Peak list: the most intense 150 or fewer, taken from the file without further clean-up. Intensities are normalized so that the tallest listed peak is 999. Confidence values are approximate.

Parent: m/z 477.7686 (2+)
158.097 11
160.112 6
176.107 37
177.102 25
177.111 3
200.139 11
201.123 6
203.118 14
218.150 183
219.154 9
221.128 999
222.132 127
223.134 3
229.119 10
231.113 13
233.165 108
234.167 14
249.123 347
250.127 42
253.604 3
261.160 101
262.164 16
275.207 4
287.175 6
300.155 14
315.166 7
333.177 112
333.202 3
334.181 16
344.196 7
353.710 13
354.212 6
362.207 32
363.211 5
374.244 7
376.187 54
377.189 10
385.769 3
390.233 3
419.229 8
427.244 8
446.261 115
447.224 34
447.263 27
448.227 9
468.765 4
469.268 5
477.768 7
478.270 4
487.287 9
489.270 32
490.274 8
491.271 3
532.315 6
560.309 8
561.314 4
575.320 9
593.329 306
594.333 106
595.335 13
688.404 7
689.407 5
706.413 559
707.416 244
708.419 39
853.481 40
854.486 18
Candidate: TFIFLN(deam)AK, 99%
Modified residues: deamidation on N6
Elemental formula: C47H71N9O12
Precursor mass error: +0.4 ppm
Bond coverage: 6 of 7
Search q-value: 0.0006
Identified fragments:
218.15: y2
333.18: y3
446.26: y4
593.33: y5
706.41: y6
353.71: y6^2
853.48: y7
427.24: y7^2
249.12: b2
362.21: b3
200.14: y2-H2O
201.12: y2-NH3
315.17: y3-H2O
231.11: b2-H2O
344.20: b3-H2O
221.13: a2
468.77: p-H2O^2
477.77: p^2
229.12: int(LN(deam))
233.17: int(FI-CO)
261.16: int(FI)
300.16: int(LN(deam)A)
374.24: int(IFL)
376.19: int(FLN(deam))
447.22: int(FLN(deam)A)
489.27: int(IFLN(deam))
219.15: y2 iso1
222.13: a2 iso1
223.13: a2 iso2
234.17: int(FI-CO) iso1
250.13: b2 iso1
262.16: int(FI) iso1
334.18: y3 iso1
354.21: y6^2 iso1
363.21: b3 iso1
377.19: int(FLN(deam)) iso1
447.26: y4 iso1
448.23: int(FLN(deam)A) iso1
478.27: p^2 iso1
490.27: int(IFLN(deam)) iso1
594.33: y5 iso1
595.34: y5 iso2
707.42: y6 iso1
708.42: y6 iso2
854.49: y7 iso1

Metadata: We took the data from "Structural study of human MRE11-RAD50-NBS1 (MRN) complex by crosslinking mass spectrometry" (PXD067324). The sample analysed here came from Homo sapiens. Sample conditions: material: purified recombinant MRN complex with ATM and DNA; strain: Expi293F (expression host); treatment: BS3 crosslinking with 80 bp dsDNA, ATP and ATM; extract: in-gel trypsin digest. The digesting enzyme was trypsin. The mass spectrometer was Orbitrap Exploris 480. Processing: isotope clusters collapsed and converted to charge 1; other peaks left as measured.